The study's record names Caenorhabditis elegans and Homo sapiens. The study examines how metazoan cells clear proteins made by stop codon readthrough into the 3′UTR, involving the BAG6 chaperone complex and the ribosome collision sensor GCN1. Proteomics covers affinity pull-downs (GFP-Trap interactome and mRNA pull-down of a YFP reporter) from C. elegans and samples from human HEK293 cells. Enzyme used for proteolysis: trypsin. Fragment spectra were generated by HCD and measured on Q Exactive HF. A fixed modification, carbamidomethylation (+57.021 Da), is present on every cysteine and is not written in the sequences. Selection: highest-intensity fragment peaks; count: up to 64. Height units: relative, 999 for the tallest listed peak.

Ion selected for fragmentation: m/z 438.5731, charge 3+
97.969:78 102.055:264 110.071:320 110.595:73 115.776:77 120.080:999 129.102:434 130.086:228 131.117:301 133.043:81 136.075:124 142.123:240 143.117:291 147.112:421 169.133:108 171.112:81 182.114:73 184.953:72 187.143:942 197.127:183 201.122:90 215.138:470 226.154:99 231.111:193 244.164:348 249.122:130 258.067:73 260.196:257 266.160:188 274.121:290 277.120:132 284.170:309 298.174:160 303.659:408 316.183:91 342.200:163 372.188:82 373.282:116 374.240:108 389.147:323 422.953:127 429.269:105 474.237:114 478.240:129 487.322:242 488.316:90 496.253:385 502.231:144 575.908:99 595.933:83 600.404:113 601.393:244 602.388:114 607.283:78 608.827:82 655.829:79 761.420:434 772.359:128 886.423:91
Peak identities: 147.112: y1 +K; 284.170: y2 +H; 496.253: y4 +PD; 772.359: y6 +FE; 215.138: b2 +IT; 429.269: b4 +LT; 129.102: y1-H2O; 130.086: y1-NH3; 266.160: y2-H2O; 478.240: y4-H2O; 607.283: y5-H2O; 197.127: b2-H2O; 187.143: a2; 298.174: int(TLT-H2O); 316.183: int(TLT); 102.055: imm. E; 110.071: imm. H; 120.080: imm. F
Rank 1: ITLTLFEPDHK, 0.99
Modified residues: none
Formula: C61H96N14O18
Precursor mass error: -4.0 ppm
Share of listed intensity explained: 47%
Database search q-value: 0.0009